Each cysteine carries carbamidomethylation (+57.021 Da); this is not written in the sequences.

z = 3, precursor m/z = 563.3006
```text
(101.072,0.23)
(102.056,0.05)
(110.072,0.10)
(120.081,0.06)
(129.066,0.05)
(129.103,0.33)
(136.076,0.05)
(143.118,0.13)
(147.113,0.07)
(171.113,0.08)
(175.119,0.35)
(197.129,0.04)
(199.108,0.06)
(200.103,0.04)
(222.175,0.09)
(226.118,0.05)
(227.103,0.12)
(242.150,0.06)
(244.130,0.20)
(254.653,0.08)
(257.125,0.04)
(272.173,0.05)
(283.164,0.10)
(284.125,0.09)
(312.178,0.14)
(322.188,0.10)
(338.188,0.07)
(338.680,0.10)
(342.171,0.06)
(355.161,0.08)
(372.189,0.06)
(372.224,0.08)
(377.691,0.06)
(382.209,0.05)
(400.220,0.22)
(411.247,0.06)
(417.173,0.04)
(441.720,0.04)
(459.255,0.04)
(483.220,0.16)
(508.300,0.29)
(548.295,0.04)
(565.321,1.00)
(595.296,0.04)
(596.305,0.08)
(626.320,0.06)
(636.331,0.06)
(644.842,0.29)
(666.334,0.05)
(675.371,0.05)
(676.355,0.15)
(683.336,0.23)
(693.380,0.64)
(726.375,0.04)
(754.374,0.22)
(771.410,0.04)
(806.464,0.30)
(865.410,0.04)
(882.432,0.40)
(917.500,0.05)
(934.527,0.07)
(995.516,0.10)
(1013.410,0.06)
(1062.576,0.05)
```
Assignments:
175.119	y1 +R
312.178	y2 +H
411.247	y3 +V
508.300	y4 +P
254.653	y4^2+
565.321	y5 +G
283.164	y5^2+
693.380	y6 +Q
806.464	y7 +L
934.527	y8 +Q
1062.576	y10 +GA
644.842	y12^2+ +PE
244.130	b2 +KD
400.220	b4 +GV
626.320	b6 +PE
683.336	b7 +G
342.171	b7^2+
754.374	b8 +A
377.691	b8^2+
882.432	b9 +Q
441.720	b9^2+
995.516	b10 +L
548.295	y5-NH3
676.355	y6-NH3
338.680	y6-NH3^2+
917.500	y8-NH3
459.255	y8-NH3^2+
636.331	y12-NH3^2+
226.118	b2-H2O
227.103	b2-NH3
284.125	b3-NH3
382.209	b4-H2O
865.410	b9-NH3
372.224	a4
726.375	a8
129.066	internal GA
197.129	internal VP
200.103	internal AQ
242.150	internal QL
257.125	internal GAQ
355.161	internal PEGA
483.220	internal PEGAQ
596.305	internal PEGAQL
101.072	imm(Q)
102.056	imm(E)
110.072	imm(H)
ID: KDGVPEGAQLQGPVHR (confidence 99%)
Modifications: none | Calculated monoisotopic mass: 1686.8802 Da | Precursor mass error: -0.1 ppm | Matched intensity: 82% | Source protein: Y-box-binding protein 3 (YBX3, P16989) | Order not shown by the fragments: K1-D2, G3-V4, P5-E6

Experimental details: Material from Homo sapiens was analysed. Conditions of this sample: material: bladder tissue; method: LC-MS/MS, Q Exactive HF. Fragmentation was done with HCD.